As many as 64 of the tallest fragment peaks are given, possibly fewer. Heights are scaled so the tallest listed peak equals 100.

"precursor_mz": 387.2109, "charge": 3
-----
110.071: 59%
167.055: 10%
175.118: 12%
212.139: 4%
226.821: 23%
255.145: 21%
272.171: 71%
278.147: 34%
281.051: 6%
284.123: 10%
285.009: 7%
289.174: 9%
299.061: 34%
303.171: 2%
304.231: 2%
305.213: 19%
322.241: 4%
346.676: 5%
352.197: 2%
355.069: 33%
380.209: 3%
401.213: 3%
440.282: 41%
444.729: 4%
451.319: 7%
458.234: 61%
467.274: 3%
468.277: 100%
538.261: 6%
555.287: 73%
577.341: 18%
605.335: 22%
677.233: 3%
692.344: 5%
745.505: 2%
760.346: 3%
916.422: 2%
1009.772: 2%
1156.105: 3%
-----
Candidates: {"[+304.2071]-YHPGEPR": "confident"}
Mods: a TMTpro tag on the N-terminus
Formula: C46[13C]7H79N13[15N]2O14
Explained intensity: 78%
Backbone bonds with an ion: 6 of 6
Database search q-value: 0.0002
Observed mass: 1158.611 Da
Fragment annotation:
175.118 y1
272.171 y2
401.213 y3
458.234 y4
555.287 y5
278.147 y5++
692.344 y6
346.676 y6++
468.277 b1
605.335 b2
303.171 b2++
380.209 b4++
444.729 b5++
255.145 y2-NH3
538.261 y5-NH3
440.282 a1
577.341 a2
284.123 PGE internal
110.071 imm. H
305.213 tag ion

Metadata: Proteolytic enzyme: trypsin. These spectra were measured on Orbitrap Fusion Lumos.